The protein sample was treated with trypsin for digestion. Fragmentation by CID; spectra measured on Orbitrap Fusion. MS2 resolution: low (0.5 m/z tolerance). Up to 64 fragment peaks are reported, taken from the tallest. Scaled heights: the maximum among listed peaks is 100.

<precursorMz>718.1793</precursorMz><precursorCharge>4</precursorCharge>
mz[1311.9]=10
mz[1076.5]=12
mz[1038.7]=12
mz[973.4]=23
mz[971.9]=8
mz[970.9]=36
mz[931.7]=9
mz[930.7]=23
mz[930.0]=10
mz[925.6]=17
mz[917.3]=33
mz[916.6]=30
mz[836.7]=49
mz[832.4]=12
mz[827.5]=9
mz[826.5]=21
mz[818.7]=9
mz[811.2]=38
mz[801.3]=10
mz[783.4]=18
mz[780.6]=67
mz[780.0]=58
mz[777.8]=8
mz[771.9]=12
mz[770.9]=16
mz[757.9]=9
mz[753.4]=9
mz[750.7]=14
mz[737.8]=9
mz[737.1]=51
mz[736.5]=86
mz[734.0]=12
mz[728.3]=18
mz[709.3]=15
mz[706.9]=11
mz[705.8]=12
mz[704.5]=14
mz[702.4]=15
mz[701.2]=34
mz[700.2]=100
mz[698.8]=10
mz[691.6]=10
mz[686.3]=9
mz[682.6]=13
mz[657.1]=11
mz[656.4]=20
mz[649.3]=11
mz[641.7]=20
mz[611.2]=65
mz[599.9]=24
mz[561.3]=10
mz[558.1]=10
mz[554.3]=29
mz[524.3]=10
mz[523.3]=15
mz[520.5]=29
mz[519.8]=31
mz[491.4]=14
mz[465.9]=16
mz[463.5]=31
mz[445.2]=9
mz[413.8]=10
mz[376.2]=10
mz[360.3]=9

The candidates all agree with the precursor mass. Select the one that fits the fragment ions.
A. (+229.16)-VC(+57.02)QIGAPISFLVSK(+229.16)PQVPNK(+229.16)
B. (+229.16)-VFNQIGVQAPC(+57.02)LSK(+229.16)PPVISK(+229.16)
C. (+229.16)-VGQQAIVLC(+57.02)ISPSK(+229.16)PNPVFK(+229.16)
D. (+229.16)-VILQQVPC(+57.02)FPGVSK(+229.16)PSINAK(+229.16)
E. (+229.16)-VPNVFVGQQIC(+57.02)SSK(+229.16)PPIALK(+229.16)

(+229.16)-VGQQAIVLC(+57.02)ISPSK(+229.16)PNPVFK(+229.16), choice C. Looking at matched b and y ions, we get 4 for A, 4 for B, 21 for C, 5 for D and 10 for E.

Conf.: high
Ion assignments:
* 376.2 = y1 +K(+229.16)
* 523.3 = y2 +F
* 360.3 = y4++ +PV
* 930.7 = y6 +PN
* 465.9 = y6++
* 736.5 = y9++ +PSK(+229.16)
* 780.0 = y10++ +S
* 836.7 = y11++ +I
* 916.6 = y12++ +C(+57.02)
* 973.4 = y13++ +L
* 649.3 = y13+++
* 826.5 = b6
* 925.6 = b7 +V
* 463.5 = b7++
* 1038.7 = b8 +L
* 1311.9 = b10 +C(+57.02)I
* 656.4 = b10++
* 700.2 = b11++ +S
* 970.9 = b14++ +PSK(+229.16)
* 1076.5 = b16++ +PN
* 827.5 = b6 13C
* 931.7 = y6 13C